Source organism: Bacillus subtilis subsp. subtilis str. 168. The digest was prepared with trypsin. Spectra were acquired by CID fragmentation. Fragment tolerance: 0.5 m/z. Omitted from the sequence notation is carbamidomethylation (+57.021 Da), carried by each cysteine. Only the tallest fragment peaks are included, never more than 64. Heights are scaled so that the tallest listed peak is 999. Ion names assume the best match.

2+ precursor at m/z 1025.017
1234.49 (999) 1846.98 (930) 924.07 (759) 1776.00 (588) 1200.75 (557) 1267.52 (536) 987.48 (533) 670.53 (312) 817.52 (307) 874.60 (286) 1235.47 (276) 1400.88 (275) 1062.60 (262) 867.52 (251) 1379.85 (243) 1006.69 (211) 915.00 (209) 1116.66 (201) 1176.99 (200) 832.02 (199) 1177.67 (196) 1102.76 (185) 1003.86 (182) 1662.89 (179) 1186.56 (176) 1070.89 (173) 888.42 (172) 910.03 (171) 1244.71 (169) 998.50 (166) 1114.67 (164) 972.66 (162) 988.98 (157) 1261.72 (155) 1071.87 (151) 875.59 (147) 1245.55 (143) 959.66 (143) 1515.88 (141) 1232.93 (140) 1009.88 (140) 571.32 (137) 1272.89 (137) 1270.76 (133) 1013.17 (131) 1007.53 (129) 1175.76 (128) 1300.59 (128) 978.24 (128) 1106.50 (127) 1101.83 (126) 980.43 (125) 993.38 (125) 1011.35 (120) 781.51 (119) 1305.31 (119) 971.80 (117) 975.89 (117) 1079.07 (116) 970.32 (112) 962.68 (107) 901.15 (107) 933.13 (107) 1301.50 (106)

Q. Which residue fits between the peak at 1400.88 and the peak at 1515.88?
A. The two peaks differ by 115.00; this matches aspartate (D), residue mass 115.03.

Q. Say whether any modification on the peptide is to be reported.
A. Nope.

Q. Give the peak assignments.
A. 571.32 = b5+, 670.53 = b6+, 817.52 = b7+, 832.02 = b15++, 874.60 = b8+, 875.59 = b8+ isotope, 924.07 = b17++, 959.66 = a9+, 972.66 = b18++, 987.48 = b9+, 1062.60 = y10+, 1116.66 = b10+, 1175.76 = y11+, 1244.71 = b11+, 1245.55 = b11+ isotope, 1379.85 = y13+, 1400.88 = b13+, 1515.88 = b14+, 1662.89 = b15+, 1776.00 = b16+, 1846.98 = b17+

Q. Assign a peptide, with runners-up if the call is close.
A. DARDIVFGIEQGVDFIAPS 99%